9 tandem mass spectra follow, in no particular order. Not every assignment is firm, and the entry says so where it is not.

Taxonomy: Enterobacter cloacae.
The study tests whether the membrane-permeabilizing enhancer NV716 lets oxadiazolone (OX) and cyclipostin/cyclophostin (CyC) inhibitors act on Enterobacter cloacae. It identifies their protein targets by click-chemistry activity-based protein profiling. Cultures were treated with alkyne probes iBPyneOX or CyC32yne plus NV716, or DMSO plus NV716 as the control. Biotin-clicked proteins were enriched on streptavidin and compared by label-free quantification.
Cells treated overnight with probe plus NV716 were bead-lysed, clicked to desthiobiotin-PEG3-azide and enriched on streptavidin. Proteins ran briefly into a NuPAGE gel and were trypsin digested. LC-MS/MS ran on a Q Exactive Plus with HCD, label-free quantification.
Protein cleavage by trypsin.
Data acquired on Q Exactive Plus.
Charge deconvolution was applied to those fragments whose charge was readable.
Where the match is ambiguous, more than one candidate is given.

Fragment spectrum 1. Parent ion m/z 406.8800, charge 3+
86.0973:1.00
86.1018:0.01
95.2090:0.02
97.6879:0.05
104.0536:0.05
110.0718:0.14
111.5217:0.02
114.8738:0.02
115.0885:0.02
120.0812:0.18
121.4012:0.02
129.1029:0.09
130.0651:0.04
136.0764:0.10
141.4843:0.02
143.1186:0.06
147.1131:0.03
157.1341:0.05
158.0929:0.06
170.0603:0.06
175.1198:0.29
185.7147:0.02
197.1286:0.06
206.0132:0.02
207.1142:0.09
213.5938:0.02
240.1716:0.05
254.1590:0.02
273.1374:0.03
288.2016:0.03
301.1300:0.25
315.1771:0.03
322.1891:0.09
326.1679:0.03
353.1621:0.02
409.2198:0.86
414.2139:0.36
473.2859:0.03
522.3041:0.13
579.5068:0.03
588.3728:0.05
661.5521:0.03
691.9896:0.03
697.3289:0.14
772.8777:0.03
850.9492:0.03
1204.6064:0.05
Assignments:
mz,ion
175.1198,y1
322.1891,y2
409.2198,y3
522.3041,y4
301.1300,b2
414.2139,b3
697.3289,b6
158.0929,y1-NH3
273.1374,a2
86.0973,imm. L/I
110.0718,imm. H
120.0812,imm. F
136.0764,imm. Y
Leading candidate: YHLPDAISFR (90%)
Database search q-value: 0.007
Observed mass: 1217.618 Da

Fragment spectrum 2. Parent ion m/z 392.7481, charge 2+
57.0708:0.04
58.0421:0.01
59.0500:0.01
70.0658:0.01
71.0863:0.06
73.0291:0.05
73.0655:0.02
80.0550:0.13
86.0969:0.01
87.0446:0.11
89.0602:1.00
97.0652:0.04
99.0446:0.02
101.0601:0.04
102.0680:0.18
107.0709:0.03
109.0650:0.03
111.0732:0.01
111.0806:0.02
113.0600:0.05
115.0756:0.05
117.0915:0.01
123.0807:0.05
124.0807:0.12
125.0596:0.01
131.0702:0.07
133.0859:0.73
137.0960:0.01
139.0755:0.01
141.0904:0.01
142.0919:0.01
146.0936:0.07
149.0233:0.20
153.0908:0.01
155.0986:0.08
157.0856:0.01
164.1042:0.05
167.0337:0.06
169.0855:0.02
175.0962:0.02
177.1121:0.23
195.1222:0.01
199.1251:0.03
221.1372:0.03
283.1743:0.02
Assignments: -
Leading candidate: no confident match
Observed mass: 783.482 Da

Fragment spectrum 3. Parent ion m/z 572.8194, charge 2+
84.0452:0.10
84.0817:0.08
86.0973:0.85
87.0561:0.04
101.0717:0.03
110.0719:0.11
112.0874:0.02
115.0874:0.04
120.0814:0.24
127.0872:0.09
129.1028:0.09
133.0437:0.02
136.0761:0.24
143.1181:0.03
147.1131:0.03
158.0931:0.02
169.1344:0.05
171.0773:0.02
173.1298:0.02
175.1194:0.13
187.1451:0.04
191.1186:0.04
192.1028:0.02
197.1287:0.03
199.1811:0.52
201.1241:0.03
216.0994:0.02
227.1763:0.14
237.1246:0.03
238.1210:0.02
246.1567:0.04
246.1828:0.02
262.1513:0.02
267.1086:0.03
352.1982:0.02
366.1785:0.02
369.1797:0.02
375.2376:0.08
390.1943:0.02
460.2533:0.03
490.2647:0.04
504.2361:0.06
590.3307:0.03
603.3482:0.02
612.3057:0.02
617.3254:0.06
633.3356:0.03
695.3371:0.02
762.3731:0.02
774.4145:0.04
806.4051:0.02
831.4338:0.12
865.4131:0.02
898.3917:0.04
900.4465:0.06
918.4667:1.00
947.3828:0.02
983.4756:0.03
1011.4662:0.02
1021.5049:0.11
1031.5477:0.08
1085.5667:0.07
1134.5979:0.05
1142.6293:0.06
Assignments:
mz,ion
175.1194,y1
831.4338,y6
918.4667,y7
1031.5477,y8
227.1763,b2
158.0931,y1-NH3
199.1811,a2
173.1298,int(LS-CO)
201.1241,int(LS)
84.0452,imm. E-H2O
86.0973,imm. L/I
112.0874,imm. R-NH3
Leading candidate: LLSEELRER (30%); or other (70%)
Observed mass: 1143.624 Da

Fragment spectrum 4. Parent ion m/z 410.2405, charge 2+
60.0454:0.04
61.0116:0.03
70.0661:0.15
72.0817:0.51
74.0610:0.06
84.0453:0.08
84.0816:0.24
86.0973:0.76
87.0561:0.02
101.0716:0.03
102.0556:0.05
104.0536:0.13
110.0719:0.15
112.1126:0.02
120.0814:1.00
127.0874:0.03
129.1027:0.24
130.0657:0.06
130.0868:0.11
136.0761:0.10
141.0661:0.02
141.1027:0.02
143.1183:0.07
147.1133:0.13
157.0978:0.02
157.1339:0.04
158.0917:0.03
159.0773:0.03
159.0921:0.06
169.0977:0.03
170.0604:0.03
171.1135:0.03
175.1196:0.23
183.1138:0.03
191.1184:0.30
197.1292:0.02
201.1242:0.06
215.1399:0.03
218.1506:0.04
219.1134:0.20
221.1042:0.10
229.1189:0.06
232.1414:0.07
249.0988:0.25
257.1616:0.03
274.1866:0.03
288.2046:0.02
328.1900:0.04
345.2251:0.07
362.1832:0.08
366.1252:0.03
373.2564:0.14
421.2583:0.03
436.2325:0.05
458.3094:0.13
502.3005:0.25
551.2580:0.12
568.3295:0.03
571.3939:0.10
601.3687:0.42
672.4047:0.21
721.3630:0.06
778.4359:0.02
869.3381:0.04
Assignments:
mz,ion
175.1196,y1
274.1866,y2
373.2564,y3
502.3005,y4
601.3687,y5
672.4047,y6
219.1134,b2
158.0917,y1-NH3
257.1616,y2-NH3
328.1900,y6-NH3^2
191.1184,a2
143.1183,int(AV-CO)
171.1135,int(AV)
201.1242,int(VE-CO)
229.1189,int(VE)
72.0817,imm. V
84.0453,imm. E-H2O
102.0556,imm. E
120.0814,imm. F
Leading candidate: FAVEVVR (95%)
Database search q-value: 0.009
Observed mass: 818.466 Da

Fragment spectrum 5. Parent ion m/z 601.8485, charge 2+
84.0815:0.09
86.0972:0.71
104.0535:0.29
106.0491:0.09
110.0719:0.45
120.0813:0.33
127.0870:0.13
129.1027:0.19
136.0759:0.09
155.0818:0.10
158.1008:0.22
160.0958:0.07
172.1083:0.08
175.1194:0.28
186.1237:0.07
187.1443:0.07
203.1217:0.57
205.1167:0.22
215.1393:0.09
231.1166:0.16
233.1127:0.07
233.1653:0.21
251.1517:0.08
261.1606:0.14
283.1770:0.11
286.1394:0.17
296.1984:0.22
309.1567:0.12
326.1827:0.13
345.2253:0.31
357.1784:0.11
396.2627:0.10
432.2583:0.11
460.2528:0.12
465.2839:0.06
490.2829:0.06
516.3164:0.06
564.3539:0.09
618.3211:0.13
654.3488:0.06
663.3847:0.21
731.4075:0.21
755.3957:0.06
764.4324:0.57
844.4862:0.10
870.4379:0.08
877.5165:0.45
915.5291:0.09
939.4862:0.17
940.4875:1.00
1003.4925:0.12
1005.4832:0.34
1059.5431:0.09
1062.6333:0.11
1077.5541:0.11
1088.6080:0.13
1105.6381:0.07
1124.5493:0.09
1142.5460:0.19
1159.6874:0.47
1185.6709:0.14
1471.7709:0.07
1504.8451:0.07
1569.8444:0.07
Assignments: -
Leading candidate: no confident match
Observed mass: 1201.682 Da

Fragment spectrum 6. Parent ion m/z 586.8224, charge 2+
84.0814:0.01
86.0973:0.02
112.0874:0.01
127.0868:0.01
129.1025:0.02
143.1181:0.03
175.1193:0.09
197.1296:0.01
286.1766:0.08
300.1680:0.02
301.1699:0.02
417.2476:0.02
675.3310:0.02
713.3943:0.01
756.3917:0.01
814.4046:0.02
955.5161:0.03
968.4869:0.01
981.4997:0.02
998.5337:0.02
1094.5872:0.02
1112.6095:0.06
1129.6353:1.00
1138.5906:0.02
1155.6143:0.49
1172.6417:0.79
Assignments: -
Leading candidate: no confident match
Observed mass: 1171.630 Da

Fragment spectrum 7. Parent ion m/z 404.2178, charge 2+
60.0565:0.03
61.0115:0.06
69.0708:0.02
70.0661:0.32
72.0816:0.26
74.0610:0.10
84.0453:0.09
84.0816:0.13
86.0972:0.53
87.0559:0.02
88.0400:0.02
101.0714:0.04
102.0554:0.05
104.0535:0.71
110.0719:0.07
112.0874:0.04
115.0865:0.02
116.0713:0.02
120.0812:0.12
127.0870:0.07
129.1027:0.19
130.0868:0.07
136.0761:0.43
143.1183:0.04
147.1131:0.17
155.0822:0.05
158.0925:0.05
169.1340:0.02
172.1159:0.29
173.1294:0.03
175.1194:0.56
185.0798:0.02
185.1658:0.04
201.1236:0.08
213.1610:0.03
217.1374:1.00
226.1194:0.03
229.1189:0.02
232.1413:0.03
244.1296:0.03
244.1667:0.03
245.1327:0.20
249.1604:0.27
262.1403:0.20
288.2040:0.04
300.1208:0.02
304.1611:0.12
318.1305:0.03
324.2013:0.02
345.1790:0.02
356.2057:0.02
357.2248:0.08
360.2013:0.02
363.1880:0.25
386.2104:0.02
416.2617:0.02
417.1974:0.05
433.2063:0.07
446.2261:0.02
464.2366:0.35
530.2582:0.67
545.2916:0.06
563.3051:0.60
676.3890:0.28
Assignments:
mz,ion
147.1131,y1
262.1403,y2
363.1880,y3
464.2366,y4
563.3051,y5
676.3890,y6
245.1327,b2
129.1027,y1-H2O
130.0868,y1-NH3
244.1296,y2-H2O
345.1790,y3-H2O
446.2261,y4-H2O
545.2916,y5-H2O
217.1374,a2
173.1294,int(VT-CO)
185.1658,int(LV-CO)
201.1236,int(VT)
213.1610,int(LV)
300.1208,int(TTD-H2O)
318.1305,int(TTD)
417.1974,int(VTTD)
72.0816,imm. V
74.0610,imm. T
84.0816,imm. K-NH3
86.0972,imm. L/I
88.0400,imm. D
104.0535,imm. M
Leading candidate: MLVTTDK (95%)
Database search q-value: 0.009
Observed mass: 806.421 Da

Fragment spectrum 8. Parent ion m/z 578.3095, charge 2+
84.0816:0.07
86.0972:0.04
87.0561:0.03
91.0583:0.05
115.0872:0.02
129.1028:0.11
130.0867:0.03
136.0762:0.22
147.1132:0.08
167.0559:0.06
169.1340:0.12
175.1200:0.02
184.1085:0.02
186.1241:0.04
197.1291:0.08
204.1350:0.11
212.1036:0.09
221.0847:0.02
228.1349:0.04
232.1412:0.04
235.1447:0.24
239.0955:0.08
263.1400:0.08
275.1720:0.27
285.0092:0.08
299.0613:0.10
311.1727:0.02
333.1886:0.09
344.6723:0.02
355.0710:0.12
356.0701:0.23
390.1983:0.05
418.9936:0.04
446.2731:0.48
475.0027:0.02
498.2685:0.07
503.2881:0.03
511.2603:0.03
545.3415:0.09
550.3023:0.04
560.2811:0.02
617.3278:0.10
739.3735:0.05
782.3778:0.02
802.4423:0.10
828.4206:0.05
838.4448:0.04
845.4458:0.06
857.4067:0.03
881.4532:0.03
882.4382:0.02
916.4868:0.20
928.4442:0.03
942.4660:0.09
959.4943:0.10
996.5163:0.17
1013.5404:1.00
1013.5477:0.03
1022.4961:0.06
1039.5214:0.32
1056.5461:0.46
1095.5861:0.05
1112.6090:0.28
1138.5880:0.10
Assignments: -
Leading candidate: no confident match
Observed mass: 1154.604 Da

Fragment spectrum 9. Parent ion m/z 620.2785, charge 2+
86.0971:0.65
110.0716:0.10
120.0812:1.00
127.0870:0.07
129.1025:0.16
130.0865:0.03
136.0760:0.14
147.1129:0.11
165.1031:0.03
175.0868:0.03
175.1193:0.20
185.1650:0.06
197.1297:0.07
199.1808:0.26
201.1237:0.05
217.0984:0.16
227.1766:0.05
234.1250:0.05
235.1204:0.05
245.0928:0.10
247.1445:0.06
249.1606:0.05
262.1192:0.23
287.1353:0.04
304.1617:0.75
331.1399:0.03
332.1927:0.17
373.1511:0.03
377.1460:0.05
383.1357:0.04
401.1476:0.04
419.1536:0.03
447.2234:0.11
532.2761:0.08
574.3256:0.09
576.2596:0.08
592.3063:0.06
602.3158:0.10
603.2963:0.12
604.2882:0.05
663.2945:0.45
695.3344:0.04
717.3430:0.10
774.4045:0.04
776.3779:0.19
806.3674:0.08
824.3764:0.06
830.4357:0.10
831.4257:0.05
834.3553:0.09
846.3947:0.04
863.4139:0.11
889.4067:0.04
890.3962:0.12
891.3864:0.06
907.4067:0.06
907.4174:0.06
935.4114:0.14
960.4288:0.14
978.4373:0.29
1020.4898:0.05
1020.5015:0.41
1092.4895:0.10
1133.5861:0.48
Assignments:
mz,ion
175.1193,y1
304.1617,y2
604.2882,y5
978.4373,y8
1092.4895,y9
262.1192,b2
287.1353,y2-NH3
960.4288,y8-H2O
245.0928,b2-NH3
234.1250,a2
331.1399,int(SWG)
373.1511,int(WGE)
120.0812,imm. F
Leading candidate: FNTSWGWGER (40%); or other (60%)
Observed mass: 1238.542 Da